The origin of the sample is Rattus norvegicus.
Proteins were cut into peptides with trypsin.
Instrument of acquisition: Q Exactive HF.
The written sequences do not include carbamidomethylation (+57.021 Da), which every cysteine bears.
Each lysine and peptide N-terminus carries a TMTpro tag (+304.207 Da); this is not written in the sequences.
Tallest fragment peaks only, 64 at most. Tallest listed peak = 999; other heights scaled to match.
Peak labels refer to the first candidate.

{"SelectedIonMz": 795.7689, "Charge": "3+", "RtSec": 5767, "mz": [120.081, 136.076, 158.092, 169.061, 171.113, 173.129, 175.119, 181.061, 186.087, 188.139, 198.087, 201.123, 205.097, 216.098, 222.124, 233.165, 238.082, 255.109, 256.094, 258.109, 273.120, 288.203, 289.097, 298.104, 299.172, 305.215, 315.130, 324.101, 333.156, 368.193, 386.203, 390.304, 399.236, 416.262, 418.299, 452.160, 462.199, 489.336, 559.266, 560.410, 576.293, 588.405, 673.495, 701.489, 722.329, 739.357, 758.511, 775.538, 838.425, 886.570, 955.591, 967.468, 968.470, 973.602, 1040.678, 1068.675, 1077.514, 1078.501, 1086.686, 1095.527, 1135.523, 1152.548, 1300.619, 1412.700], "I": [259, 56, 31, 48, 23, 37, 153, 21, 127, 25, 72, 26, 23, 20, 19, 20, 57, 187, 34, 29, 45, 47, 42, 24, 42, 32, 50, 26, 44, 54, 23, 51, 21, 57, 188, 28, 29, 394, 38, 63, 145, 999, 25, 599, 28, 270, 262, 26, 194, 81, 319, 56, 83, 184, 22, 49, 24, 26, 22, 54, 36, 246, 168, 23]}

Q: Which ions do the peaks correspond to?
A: 175.119 y1 | 288.203 y2 | 416.262 y3 | 576.293 y4 | 739.357 y5 | 838.425 y6 | 967.468 y7 | 1095.527 y8 | 1152.548 y9 | 1412.700 y11 | 418.299 b1 | 489.336 b2 | 588.405 b3 | 701.489 b4 | 758.511 b5 | 886.570 b6 | 973.602 b7 | 1086.686 b8 | 158.092 y1-NH3 | 399.236 y3-NH3 | 559.266 y4-NH3 | 722.329 y5-NH3 | 1077.514 y8-H2O | 1078.501 y8-NH3 | 1135.523 y9-NH3 | 955.591 b7-H2O | 1068.675 b8-H2O | 390.304 a1 | 560.410 a3 | 673.495 a4 | 171.113 internal AV | 173.129 internal SL-CO | 186.087 internal GQ | 198.087 internal QS-H2O | 201.123 internal SL | 205.097 internal FG | 216.098 internal QS | 255.109 internal GQS-H2O | 258.109 internal QE | 273.120 internal GQS | 289.097 internal CQ | 299.172 internal IGQ | 315.130 internal GQE | 324.101 internal YC | 333.156 internal FGQ | 386.203 internal IGQS | 452.160 internal YCQ | 462.199 internal FGQE | 120.081 Imm-F | 136.076 Imm-Y | 305.215 intact tag

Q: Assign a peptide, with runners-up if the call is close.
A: IAVIGQSLFGQEVYCQLR (99%)

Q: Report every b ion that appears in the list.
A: b1, b2, b3, b4, b5, b6, b7 and b8.

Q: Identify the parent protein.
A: Cytosolic 10-formyltetrahydrofolate dehydrogenase (Aldh1l1, P28037), residues 3 to 20; the same sequence is also encoded elsewhere (other genes: 1).